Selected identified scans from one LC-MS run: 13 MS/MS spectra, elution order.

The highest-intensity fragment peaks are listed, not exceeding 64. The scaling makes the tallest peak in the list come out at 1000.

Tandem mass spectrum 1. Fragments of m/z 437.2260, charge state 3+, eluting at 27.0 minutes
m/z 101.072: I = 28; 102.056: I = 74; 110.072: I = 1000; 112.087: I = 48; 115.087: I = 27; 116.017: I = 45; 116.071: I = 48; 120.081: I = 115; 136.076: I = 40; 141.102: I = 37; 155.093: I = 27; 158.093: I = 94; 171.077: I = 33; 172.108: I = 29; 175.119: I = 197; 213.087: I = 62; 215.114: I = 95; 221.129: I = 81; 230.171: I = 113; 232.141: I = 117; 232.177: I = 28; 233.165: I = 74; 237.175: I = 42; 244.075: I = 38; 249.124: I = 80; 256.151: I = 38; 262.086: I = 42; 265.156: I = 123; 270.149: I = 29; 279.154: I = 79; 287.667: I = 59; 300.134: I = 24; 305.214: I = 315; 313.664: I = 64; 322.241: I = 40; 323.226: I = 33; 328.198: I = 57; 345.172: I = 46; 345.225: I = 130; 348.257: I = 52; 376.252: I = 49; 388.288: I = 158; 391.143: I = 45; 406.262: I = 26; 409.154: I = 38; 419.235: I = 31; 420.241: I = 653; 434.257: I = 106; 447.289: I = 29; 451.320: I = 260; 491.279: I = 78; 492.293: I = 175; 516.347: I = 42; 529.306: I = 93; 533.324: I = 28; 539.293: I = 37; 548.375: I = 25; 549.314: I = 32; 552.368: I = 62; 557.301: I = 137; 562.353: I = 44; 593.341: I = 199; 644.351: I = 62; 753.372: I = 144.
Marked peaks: 110.07 Imm-H, 112.09 Imm-R-NH3, 120.08 Imm-F, 158.09 y1-NH3, 175.12 y1, 215.11 y2-NH3, 221.13 int. TF-CO, 232.14 y2, 244.08 int. C[Carbamidomethyl]T-H2O, 249.12 int. TF, 262.09 int. C[Carbamidomethyl]T, 270.15 b2-H2O++, 279.15 b2++, 305.21 cleaved tag, 328.20 y3-NH3, 345.23 y3, 391.14 int. C[Carbamidomethyl]TF-H2O, 409.15 int. C[Carbamidomethyl]TF, 420.24 b1, 492.29 y4, 529.31 a2, 539.29 b2-H2O, 557.30 b2, 593.34 y5, 753.37 y6
Possible peptides:
#1 [TMTpro]-DHC[Carbamidomethyl]TFIGR: almost certain, 99%
Modified residues: a TMTpro tag on the N-terminus and carbamidomethylation on C3 | Elemental formula: C50[13C]7H89N15[15N]2O16S | Share of listed intensity explained: 65% | Measured neutral mass: 1308.656 Da | Residues the ladder does not order: none

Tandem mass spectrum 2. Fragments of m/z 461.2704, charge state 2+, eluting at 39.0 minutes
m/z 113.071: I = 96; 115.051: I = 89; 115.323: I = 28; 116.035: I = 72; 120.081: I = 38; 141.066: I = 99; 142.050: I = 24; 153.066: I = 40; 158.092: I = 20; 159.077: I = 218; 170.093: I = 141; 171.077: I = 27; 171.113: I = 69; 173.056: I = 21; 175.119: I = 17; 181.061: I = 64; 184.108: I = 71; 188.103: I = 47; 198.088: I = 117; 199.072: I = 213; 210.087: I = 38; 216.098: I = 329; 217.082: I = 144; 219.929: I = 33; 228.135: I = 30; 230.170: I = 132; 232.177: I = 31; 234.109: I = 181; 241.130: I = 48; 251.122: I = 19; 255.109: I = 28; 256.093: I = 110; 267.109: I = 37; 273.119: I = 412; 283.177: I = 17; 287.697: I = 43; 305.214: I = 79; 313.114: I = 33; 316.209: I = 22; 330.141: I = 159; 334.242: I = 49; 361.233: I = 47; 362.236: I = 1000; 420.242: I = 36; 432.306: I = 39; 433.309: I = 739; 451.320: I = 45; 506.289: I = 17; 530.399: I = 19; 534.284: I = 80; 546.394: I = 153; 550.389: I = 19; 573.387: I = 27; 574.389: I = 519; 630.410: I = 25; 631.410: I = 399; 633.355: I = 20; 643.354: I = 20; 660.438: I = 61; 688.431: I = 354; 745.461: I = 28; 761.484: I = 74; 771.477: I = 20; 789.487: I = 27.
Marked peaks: 115.05 y1-H2O, 116.04 y1-NH3, 141.07 int. GT-H2O, 159.08 int. GT, 171.11 int. LG, 216.10 y2-H2O, 217.08 y2-NH3, 228.14 int. LGG, 234.11 y2, 273.12 y3-H2O, 305.21 cleaved tag, 330.14 y4-H2O, 334.24 a1, 362.24 b1, 433.31 a2, 546.39 a3, 574.39 b3, 631.41 b4, 660.44 a5, 688.43 b5, 761.48 a6, 789.49 b6
Possible peptides:
#1 [TMTpro]-GVLGGTN: highly likely, 95%
Modified residues: a TMTpro tag on the N-terminus | Elemental formula: C33[13C]7H69N9[15N]2O13 | Share of listed intensity explained: 72% | Measured neutral mass: 920.526 Da | Residues the ladder does not order: V2-L3

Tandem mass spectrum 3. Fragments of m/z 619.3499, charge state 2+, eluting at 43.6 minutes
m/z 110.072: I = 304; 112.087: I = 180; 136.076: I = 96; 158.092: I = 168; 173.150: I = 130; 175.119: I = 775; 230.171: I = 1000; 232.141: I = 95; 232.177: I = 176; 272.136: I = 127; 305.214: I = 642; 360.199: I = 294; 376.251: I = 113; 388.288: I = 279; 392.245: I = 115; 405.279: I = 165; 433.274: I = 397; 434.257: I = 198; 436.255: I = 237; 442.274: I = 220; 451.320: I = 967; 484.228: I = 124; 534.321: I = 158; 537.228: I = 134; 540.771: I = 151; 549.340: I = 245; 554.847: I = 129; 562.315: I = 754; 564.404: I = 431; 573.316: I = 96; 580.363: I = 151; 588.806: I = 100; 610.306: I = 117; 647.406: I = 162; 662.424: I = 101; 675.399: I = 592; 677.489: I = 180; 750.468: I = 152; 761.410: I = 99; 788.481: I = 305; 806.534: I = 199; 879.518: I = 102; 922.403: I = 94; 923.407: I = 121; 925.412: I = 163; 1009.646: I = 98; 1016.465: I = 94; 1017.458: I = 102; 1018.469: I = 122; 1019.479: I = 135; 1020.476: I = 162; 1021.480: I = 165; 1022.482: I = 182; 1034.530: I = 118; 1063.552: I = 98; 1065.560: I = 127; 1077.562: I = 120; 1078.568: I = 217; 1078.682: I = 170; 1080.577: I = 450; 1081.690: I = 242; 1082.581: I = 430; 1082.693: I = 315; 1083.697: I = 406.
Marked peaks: 112.09 Imm-R-NH3, 158.09 y1-NH3, 175.12 y1, 272.14 y2-NH3, 305.21 cleaved tag, 360.20 y3, 436.26 b1, 549.34 b2, 662.42 b3
Possible peptides:
#1 [TMTpro]-MIISEANR: highly likely, 90%
Modified residues: a TMTpro tag on the N-terminus | Elemental formula: C46[13C]7H93N13[15N]2O16S | Share of listed intensity explained: 18% | Measured neutral mass: 1236.685 Da | Residues the ladder does not order: S4-E5, A6-N7

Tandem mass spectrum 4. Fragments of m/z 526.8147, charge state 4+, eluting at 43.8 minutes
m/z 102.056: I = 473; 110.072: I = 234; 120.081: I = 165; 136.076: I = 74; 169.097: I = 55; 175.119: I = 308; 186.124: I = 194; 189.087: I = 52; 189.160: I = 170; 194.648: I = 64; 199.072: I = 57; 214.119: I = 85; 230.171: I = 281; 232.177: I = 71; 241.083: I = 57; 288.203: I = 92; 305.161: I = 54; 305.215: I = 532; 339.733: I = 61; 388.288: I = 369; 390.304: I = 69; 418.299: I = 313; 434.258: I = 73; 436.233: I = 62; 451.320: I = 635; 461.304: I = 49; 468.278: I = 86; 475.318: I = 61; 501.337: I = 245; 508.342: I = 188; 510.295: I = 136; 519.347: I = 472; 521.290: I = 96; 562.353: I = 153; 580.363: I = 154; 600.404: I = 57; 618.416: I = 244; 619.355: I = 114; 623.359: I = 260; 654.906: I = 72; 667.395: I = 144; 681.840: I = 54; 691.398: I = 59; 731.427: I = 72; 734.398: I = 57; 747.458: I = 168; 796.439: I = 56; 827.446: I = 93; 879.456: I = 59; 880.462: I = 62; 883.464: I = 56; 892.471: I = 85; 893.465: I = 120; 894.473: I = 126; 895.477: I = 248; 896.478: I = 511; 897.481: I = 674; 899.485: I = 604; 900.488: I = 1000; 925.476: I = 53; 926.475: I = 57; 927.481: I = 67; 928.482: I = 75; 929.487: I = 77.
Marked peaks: 102.06 Imm-E, 305.22 cleaved tag, 390.30 a1, 418.30 b1, 451.32 y1, 501.34 b2-H2O, 519.35 b2, 562.35 y2-H2O, 580.36 y2, 600.40 b3-H2O, 618.42 b3, 654.91 b6++, 667.40 y3, 691.40 int. EEK[TMTpro], 747.46 b4, 796.44 y4
Possible peptides:
#1 [TMTpro]-LTVEEK[TMTpro]ESEK[TMTpro]: almost certain, 99%
Modified residues: a TMTpro tag on the N-terminus, a TMTpro tag on K6 and a TMTpro tag on K10 | Elemental formula: C74[13C]21H161N15[15N]6O30 | Share of listed intensity explained: 33% | Measured neutral mass: 2103.230 Da | Residues the ladder does not order: E5-K6

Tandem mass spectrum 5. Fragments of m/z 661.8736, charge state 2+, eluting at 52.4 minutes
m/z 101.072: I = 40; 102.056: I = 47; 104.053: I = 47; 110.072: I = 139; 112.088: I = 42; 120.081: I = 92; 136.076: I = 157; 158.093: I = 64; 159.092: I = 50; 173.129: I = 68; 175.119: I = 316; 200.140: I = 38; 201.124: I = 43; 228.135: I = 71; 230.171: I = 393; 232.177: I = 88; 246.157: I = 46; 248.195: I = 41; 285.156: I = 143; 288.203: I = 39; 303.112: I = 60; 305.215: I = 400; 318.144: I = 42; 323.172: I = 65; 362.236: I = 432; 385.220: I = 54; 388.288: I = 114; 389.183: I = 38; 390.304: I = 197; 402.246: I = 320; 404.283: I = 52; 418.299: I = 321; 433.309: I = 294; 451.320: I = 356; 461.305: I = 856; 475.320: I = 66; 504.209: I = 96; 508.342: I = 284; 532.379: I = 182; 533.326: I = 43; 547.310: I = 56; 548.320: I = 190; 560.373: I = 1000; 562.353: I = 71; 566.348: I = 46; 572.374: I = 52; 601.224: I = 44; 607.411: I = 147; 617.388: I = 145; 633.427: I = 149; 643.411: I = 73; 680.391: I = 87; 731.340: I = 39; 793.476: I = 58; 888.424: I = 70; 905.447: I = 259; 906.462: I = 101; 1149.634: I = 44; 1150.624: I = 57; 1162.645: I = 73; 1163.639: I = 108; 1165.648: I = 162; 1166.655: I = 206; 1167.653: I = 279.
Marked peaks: 112.09 Imm-R-NH3, 136.08 Imm-Y, 158.09 y1-NH3, 175.12 y1, 288.20 y2, 305.22 cleaved tag, 385.22 y3-NH3, 390.30 a1, 402.25 y3, 418.30 b1, 572.37 b3, 888.42 y8-NH3, 905.45 y8
Possible peptides:
#1 [TMTpro]-LPGYADNIR: almost certain, 98%
Modified residues: a TMTpro tag on the N-terminus | Elemental formula: C53[13C]7H96N14[15N]2O17 | Share of listed intensity explained: 23% | Measured neutral mass: 1321.733 Da | Residues the ladder does not order: P2-G3, Y4-D6

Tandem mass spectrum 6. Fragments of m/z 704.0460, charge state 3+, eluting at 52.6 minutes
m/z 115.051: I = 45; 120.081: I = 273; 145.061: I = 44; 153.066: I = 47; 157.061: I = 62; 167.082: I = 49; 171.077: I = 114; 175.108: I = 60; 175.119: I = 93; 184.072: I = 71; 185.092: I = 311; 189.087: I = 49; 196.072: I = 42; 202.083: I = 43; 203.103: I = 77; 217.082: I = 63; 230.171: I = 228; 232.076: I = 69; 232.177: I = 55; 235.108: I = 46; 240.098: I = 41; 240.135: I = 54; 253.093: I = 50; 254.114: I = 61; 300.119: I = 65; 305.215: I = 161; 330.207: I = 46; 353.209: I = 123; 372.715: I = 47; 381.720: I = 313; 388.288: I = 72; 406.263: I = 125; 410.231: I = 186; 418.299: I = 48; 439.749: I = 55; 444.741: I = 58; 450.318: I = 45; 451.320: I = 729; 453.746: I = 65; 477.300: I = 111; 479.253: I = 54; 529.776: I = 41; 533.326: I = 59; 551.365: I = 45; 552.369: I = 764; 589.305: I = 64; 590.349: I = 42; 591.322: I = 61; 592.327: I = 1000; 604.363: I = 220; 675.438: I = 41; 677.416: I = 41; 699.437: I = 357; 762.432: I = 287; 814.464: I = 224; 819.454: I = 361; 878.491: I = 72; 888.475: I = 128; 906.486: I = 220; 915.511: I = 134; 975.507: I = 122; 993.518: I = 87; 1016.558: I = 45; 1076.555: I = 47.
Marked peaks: 115.05 int. GG, 120.08 Imm-F, 145.06 int. GS, 171.08 int. ST-H2O, 175.11 int. TT-CO, 184.07 int. GGS-H2O, 185.09 int. TT-H2O, 189.09 int. ST, 202.08 int. GGS, 203.10 int. TT, 217.08 int. TD, 305.22 cleaved tag, 406.26 b1, 451.32 y1, 477.30 b2, 552.37 y2, 592.33 b3, 699.44 y3, 762.43 b5, 814.46 y4, 819.45 b6, 878.49 a7, 888.48 b7-H2O, 906.49 b7, 915.51 y5, 975.51 b8-H2O, 993.52 b8, 1016.56 y6, 1076.56 b9-H2O
Possible peptides:
#1 [TMTpro]-TADLGGSSTTTDFTK[TMTpro]: almost certain, 99%
Modified residues: a TMTpro tag on the N-terminus and a TMTpro tag on K15 | Elemental formula: C78[13C]14H150N18[15N]4O33 | Share of listed intensity explained: 70% | Measured neutral mass: 2109.116 Da | Residues the ladder does not order: L4-G5

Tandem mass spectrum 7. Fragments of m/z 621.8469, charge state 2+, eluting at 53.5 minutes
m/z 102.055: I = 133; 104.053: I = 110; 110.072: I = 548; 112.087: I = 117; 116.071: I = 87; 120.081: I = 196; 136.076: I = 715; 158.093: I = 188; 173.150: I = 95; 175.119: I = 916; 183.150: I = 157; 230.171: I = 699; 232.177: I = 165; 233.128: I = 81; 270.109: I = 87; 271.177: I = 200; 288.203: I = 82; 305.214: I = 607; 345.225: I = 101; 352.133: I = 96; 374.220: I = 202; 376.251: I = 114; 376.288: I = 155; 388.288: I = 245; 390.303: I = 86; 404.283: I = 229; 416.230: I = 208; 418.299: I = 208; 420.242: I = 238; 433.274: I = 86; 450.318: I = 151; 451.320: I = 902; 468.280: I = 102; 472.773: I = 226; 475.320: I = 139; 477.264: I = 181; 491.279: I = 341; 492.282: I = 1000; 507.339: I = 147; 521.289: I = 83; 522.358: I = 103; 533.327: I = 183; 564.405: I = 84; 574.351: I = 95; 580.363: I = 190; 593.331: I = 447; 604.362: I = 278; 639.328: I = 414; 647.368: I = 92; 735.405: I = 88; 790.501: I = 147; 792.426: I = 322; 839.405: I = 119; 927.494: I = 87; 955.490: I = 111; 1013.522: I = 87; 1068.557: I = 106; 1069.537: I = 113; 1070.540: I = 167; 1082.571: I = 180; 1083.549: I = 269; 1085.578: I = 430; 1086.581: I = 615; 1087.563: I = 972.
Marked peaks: 102.06 Imm-E, 104.05 Imm-M, 112.09 Imm-R-NH3, 136.08 Imm-Y, 158.09 y1-NH3, 175.12 y1, 271.18 y2-NH3, 288.20 y2, 305.21 cleaved tag, 352.13 int. MGY, 376.29 a1, 404.28 b1, 475.32 b2, 604.36 b3, 639.33 y5, 735.41 b4, 792.43 b5, 839.41 y7, 927.49 a6, 955.49 b6
Possible peptides:
#1 [TMTpro]-VAEMGYIR: almost certain, 99%
Modified residues: a TMTpro tag on the N-terminus | Elemental formula: C49[13C]7H92N12[15N]2O15S | Share of listed intensity explained: 32% | Measured neutral mass: 1241.679 Da | Residues the ladder does not order: none

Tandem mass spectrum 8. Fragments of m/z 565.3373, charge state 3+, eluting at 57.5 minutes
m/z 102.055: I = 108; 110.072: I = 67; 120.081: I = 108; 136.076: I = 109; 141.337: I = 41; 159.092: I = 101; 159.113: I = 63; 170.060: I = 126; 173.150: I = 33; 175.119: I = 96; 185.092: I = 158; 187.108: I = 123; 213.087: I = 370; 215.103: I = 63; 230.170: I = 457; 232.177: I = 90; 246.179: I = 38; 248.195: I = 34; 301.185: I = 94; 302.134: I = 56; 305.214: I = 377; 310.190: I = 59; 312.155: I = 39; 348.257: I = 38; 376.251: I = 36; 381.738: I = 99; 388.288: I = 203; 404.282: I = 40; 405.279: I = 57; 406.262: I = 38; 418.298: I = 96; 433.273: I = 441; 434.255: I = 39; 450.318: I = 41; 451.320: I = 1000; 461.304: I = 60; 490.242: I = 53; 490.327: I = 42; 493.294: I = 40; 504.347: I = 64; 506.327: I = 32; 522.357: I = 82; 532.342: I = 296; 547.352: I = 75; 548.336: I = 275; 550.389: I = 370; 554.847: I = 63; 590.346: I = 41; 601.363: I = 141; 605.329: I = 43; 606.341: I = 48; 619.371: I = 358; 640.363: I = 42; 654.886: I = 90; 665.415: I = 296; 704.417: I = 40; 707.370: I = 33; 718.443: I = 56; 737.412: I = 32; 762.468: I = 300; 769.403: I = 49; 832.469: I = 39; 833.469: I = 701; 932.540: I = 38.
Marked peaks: 159.11 int. VS-CO, 185.09 int. PD-CO, 187.11 int. VS, 213.09 int. PD, 215.10 int. VD, 302.13 int. SVD, 305.21 cleaved tag, 312.16 int. DVP, 381.74 y4++, 405.28 a1, 433.27 b1, 451.32 y1, 504.35 a2, 532.34 b2, 550.39 y2, 601.36 b3-H2O, 619.37 b3, 665.42 y3, 718.44 b4, 762.47 y4, 833.47 b5, 932.54 b6
Possible peptides:
#1 [TMTpro]-QVSVDVPDVK[TMTpro]: almost certain, 99%
Modified residues: a TMTpro tag on the N-terminus and a TMTpro tag on K10 | Elemental formula: C63[13C]14H130N14[15N]4O23 | Share of listed intensity explained: 63% | Measured neutral mass: 1692.990 Da | Residues the ladder does not order: none

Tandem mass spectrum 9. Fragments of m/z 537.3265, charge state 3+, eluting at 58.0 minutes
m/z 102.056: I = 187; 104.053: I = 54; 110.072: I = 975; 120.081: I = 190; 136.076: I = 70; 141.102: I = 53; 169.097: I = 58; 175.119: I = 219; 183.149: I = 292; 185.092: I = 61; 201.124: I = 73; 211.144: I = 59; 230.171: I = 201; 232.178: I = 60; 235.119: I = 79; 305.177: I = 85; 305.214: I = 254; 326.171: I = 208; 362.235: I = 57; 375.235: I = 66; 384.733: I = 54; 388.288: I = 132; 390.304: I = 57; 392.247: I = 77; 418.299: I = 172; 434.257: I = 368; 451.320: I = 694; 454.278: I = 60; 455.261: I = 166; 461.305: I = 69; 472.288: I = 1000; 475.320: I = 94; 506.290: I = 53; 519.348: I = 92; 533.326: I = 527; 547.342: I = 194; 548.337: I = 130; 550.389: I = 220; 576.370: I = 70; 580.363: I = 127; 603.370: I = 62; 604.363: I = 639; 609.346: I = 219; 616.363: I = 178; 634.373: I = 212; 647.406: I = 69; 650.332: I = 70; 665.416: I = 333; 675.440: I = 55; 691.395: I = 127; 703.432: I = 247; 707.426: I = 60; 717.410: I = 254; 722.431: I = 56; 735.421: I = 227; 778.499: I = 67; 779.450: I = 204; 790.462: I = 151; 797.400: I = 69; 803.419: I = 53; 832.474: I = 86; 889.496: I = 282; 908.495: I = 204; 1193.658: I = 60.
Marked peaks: 102.06 Imm-E, 305.21 cleaved tag, 326.17 int. PID, 434.26 b1, 451.32 y1, 519.35 a2, 547.34 b2, 550.39 y2, 616.36 b3-H2O, 634.37 b3, 647.41 y3-H2O, 665.42 y3, 707.43 a4, 717.41 b4-H2O, 735.42 b4, 778.50 y4, 832.47 b5
Possible peptides:
#1 [TMTpro]-EISTPIDVK[TMTpro]: almost certain, 99%
Modified residues: a TMTpro tag on the N-terminus and a TMTpro tag on K9 | Elemental formula: C60[13C]14H126N12[15N]4O22 | Share of listed intensity explained: 32% | Measured neutral mass: 1608.958 Da | Residues the ladder does not order: none
Probably mixed in: [TMTpro]-LDAVEGLHPSIR (3+), giving 175.12 y1, 375.24 y3, 472.29 y4, 533.33 b2, 604.36 b3, 609.35 y5, 703.43 b4, 722.43 y6, 779.45 y7, 889.50 b6, 908.50 y8

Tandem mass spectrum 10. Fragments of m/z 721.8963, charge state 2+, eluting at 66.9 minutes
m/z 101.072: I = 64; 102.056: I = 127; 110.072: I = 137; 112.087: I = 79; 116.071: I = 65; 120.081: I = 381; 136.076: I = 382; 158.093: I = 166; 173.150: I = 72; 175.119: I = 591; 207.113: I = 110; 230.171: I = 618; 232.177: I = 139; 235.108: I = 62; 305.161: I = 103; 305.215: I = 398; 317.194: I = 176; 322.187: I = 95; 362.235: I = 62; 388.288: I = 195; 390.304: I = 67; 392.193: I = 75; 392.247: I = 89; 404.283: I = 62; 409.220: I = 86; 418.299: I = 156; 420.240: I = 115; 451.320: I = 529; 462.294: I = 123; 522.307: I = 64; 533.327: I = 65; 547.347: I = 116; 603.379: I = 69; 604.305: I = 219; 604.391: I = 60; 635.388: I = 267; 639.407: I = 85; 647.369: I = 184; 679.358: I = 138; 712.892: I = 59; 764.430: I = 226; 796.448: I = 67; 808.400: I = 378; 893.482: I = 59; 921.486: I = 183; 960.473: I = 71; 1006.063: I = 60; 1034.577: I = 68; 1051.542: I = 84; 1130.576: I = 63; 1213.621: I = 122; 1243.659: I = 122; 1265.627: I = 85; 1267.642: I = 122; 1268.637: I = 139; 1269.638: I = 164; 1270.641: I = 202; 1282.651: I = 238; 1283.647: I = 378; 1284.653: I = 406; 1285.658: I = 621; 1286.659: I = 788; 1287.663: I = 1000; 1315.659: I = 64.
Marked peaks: 102.06 Imm-E, 112.09 Imm-R-NH3, 120.08 Imm-F, 158.09 y1-NH3, 175.12 y1, 305.16 y2-NH3, 305.22 cleaved tag, 322.19 y2, 392.19 y3-NH3, 392.25 b1, 409.22 y3, 522.31 y4, 635.39 y5, 679.36 b4, 712.89 precursor-H2O++, 764.43 y6, 808.40 b5, 921.49 b6, 1034.58 b7, 1051.54 y9
Possible peptides:
#1 [TMTpro]-SGTEELLSFR: almost certain, 99%
Modified residues: a TMTpro tag on the N-terminus | Elemental formula: C57[13C]7H104N14[15N]2O21 | Share of listed intensity explained: 30% | Measured neutral mass: 1441.778 Da | Residues the ladder does not order: G2-E4

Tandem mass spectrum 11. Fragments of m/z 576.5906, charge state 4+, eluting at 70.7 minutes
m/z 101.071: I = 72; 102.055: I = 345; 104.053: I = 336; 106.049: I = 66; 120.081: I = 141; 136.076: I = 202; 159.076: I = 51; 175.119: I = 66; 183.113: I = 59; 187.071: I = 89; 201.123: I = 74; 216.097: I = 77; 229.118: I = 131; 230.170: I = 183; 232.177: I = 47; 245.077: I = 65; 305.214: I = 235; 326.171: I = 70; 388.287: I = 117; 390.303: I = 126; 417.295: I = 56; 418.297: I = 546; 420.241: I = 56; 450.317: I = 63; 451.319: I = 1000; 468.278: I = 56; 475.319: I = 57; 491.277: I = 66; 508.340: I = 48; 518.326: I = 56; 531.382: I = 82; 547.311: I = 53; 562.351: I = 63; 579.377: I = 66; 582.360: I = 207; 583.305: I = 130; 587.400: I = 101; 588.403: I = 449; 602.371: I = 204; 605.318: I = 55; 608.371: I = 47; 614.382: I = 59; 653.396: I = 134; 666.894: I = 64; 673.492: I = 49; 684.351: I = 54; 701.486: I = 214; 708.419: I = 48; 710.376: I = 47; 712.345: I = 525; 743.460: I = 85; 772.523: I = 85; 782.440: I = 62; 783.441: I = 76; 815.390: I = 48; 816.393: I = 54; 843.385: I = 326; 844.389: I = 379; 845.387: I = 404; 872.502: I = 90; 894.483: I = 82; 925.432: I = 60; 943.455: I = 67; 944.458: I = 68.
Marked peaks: 102.06 Imm-E, 175.12 y1, 305.21 cleaved tag, 390.30 a1, 418.30 b1, 518.33 y6++, 602.37 y8++, 666.89 y9++, 743.46 b4, 872.50 b5
Possible peptides:
#1 [TMTpro]-IPLDEVEPASEIVK[TMTpro]R: highly likely, 90%
Modified residues: a TMTpro tag on the N-terminus and a TMTpro tag on K14 | Elemental formula: C91[13C]14H177N21[15N]4O31 | Share of listed intensity explained: 20% | Measured neutral mass: 2302.333 Da | Residues the ladder does not order: P2-D4, P8-A9, S10-K14

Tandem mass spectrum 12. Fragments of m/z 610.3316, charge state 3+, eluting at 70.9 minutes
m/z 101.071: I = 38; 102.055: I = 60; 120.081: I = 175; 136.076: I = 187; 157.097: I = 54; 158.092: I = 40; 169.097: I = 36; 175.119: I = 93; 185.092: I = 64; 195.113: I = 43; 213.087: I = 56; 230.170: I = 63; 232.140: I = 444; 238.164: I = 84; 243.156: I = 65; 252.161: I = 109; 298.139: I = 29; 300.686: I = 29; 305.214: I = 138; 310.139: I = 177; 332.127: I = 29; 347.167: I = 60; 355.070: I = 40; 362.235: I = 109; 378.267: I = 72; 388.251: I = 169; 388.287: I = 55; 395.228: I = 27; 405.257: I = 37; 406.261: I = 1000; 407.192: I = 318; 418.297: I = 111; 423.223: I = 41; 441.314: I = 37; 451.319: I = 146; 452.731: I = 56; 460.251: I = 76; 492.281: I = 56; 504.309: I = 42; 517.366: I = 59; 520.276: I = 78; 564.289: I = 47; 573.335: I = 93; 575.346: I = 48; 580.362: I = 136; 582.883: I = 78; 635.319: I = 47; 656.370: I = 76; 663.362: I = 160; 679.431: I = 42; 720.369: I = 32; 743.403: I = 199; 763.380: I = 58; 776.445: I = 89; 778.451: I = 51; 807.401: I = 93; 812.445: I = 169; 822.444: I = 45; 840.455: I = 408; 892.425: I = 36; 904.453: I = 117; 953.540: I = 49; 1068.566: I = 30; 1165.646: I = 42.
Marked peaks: 158.09 y1-NH3, 175.12 y1, 232.14 y2, 305.21 cleaved tag, 310.14 int. PPD, 332.13 int. PSM[Oxidation], 347.17 y3, 378.27 a1, 406.26 b1, 407.19 int. PPPD, 423.22 int. PPDL, 452.73 y8++, 460.25 y4, 520.28 int. PPPDL, 573.34 y5, 656.37 y6-CH4SO, 720.37 y6, 743.40 y7-CH4SO, 807.40 y7, 812.45 b5, 840.46 y8-CH4SO, 904.45 y8, 953.54 y9-CH4SO, 1068.57 y10-CH4SO
Possible peptides:
#1 [TMTpro]-TPPPDLPSM[Oxidation]LLDGR: almost certain, 99%
Modified residues: a TMTpro tag on the N-terminus and oxidation on M9 | Elemental formula: C74[13C]7H134N18[15N]2O25S | Share of listed intensity explained: 58% | Measured neutral mass: 1827.973 Da | Residues the ladder does not order: P2-D5

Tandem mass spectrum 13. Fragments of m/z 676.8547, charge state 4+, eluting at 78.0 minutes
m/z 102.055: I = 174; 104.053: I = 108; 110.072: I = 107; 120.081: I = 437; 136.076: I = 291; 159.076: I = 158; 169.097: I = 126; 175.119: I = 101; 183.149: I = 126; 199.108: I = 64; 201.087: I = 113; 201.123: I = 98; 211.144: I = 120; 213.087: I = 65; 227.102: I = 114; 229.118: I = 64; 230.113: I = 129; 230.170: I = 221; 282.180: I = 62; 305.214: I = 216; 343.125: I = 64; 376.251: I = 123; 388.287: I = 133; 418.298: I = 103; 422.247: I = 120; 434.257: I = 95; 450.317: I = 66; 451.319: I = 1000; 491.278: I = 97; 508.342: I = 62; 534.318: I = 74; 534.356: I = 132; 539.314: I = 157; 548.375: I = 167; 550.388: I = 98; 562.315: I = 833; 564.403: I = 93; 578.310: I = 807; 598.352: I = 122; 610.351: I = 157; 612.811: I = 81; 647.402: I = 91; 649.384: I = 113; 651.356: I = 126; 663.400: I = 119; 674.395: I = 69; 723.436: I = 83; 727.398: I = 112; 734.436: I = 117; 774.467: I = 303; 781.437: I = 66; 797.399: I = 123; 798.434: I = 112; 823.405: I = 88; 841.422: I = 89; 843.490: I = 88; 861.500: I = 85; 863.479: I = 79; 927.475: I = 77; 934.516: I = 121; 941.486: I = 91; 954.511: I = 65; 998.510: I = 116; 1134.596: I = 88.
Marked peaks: 102.06 Imm-E, 104.05 Imm-M, 230.11 int. SAA, 305.21 cleaved tag, 434.26 b1, 451.32 y1, 491.28 b2, 534.32 a3, 534.36 y2-CH4SO, 562.32 b3, 598.35 y2, 663.40 y3-CH4SO, 727.40 y3, 734.44 y4-CH4SO, 774.47 b5, 798.43 y4, 843.49 b6-H2O, 861.50 b6, 863.48 y5-CH4SO, 927.48 y5, 934.52 y6-CH4SO, 998.51 y6, 1134.60 b9
Possible peptides:
#1 [TMTpro]-EGAIVSASDISAAMVAEAEM[Oxidation]K[TMTpro]: almost certain, 99%
Modified residues: a TMTpro tag on the N-terminus, oxidation on M20 and a TMTpro tag on K21 | Elemental formula: C102[13C]14H196N24[15N]4O40S2 | Share of listed intensity explained: 44% | Measured neutral mass: 2703.390 Da | Residues the ladder does not order: I4-V5, A7-D9, I10-V15

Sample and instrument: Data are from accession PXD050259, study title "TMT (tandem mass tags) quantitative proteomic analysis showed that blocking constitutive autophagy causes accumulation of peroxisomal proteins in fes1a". Source organism: Arabidopsis thaliana. The sample: material: seedlings; medium: MS solid medium. Proteins were digested with trypsin. The fragmentation method was HCD, and the measurements were made on Q Exactive HF.